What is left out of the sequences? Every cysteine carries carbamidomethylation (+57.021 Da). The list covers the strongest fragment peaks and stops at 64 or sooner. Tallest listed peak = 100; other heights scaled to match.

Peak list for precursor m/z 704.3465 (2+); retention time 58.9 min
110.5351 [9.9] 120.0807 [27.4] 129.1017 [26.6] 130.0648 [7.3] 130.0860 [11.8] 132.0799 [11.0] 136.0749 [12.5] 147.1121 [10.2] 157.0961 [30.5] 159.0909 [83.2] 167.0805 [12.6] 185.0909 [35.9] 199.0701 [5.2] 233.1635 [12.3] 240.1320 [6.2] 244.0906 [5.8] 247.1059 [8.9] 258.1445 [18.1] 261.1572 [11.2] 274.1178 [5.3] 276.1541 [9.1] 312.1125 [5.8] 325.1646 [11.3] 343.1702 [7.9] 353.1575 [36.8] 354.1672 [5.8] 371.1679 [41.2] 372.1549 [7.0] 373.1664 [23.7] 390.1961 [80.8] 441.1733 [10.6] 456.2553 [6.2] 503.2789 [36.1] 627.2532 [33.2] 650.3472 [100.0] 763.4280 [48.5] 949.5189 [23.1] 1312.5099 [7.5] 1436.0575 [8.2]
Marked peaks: {"y1 +K": 147.1121, "y2 +E": 276.1541, "y3 +N": 390.1961, "y4 +I": 503.2789, "y5 +F": 650.3472, "y6 +I": 763.4280, "b3 +[Gln->pyro-Glu]-QYP": 372.1549, "y1-18": 129.1017, "y1-17": 130.0860, "y2-18": 258.1445, "y3-17": 373.1664, "b4-18": 441.1733, "b5-18": 627.2532, "a2": 247.1059, "internal PS-28": 157.0961, "internal PS-18": 167.0805, "internal PS": 185.0909, "internal IF-28": 233.1635, "internal NE": 244.0906, "internal IF": 261.1572, "internal SW": 274.1178, "internal PSW-18": 353.1575, "internal PSW": 371.1679, "Imm-F": 120.0807, "Imm-Y": 136.0749, "Imm-W": 159.0909}
Putative peptide: [Gln->pyro-Glu]-QYPSWIFINEK
Estimated probability: 99%
Molecular formula: C69H94N14O18
Mass error: -6.1 ppm
Matched intensity: 87%
From protein: Ras association domain-containing protein 6 (RASSF6, Q6ZTQ3)
Residues: 39-49
Organism: Homo sapiens
Measured neutral mass: 1406.678 Da
Order not fixed by the main ion series: Q1-P3, S4-W5

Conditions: The sample was taken from Homo sapiens. The method of fragmentation was HCD.